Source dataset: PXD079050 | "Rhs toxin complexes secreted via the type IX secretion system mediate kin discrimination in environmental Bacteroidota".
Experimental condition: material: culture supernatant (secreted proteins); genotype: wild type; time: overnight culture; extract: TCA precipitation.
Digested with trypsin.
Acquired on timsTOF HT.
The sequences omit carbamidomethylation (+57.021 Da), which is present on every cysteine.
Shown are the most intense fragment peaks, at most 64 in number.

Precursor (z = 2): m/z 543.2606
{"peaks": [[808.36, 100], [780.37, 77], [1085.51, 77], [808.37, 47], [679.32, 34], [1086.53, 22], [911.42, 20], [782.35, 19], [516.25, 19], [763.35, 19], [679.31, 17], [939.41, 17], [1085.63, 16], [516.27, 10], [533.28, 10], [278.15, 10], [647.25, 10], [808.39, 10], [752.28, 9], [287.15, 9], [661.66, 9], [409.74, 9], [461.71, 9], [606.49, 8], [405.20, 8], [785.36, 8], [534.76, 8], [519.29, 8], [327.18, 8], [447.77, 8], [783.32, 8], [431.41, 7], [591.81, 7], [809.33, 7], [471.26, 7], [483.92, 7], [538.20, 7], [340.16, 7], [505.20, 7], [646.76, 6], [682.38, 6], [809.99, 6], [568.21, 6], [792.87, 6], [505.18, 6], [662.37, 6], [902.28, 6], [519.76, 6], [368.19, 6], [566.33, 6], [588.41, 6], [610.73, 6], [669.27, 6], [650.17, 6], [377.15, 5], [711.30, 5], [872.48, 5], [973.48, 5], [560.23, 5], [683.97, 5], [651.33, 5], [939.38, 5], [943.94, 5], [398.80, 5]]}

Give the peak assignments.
[(808.36, "b(6)"), (780.37, "a(6)"), (1085.51, "precursor"), (679.32, "b(5)"), (782.35, "y(6)"), (516.25, "b(4)"), (939.41, "b(7)"), (278.15, "y(2)"), (287.15, "b(2)-NH3"), (340.16, "b(5)++")]

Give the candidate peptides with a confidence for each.
FRPDYEMK
Estimated confidence: probable, 95%
Not ruled out: none

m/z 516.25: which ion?
Peak m/z 516.25 -> b(4): the first 4 residues (FRPD), charge 1+.

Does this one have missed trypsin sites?
It has none.